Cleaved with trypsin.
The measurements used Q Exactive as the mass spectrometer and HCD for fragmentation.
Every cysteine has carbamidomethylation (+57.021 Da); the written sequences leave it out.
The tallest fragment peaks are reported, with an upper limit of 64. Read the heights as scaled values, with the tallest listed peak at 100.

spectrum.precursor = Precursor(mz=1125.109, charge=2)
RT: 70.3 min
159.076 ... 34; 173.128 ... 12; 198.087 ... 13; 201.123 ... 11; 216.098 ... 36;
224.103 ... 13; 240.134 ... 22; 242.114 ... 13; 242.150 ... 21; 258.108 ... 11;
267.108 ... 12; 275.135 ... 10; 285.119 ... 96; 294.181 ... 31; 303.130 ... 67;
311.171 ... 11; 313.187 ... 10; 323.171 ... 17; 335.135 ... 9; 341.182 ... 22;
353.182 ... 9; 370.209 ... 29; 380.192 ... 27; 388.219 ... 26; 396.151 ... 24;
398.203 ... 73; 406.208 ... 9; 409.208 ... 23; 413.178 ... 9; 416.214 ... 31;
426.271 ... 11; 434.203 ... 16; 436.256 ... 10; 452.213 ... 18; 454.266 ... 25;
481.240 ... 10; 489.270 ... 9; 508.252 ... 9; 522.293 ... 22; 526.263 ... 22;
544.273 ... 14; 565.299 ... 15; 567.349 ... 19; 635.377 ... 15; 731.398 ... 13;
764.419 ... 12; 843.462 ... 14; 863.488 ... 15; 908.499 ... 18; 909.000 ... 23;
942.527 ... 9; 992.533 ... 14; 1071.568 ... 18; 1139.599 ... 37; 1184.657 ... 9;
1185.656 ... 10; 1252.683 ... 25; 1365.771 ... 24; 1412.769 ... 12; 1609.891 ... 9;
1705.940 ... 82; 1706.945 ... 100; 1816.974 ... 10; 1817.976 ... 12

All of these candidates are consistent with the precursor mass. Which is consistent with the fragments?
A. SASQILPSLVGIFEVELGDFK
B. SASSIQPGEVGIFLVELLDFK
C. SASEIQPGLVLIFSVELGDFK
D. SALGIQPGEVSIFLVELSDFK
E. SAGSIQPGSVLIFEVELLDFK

Answer E: SAGSIQPGSVLIFEVELLDFK. Matched b and y ion counts: 3 for A, 7 for B, 3 for C, 4 for D and 16 for E.

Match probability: 99%
Assigned peaks: b2 = 159.076, internal SI-CO = 173.128, b3-H2O = 198.087, internal SI = 201.123, b3 = 216.098, internal PGS-H2O = 224.103, internal PGS = 242.114, internal IQ = 242.150, a4 = 275.135, b4-H2O = 285.119, y2 = 294.181, b4 = 303.130, internal PGSV = 341.182, a5 = 388.219, b5-H2O = 398.203, y3 = 409.208, b5 = 416.214, internal PGSVL = 454.266, internal IFEV = 489.270, y4 = 522.293, b6-H2O = 526.263, b6 = 544.273, internal PGSVLI = 567.349, y5 = 635.377, y6 = 764.419, y7 = 863.488, y16-H2O 2+ = 908.499, y16-H2O 2+ isotope = 909.000, y8 = 992.533, y9 = 1139.599, y10 = 1252.683, y11 = 1365.771, y15 = 1705.940, y15 isotope = 1706.945, y16-NH3 = 1816.974, y16-NH3 isotope = 1817.976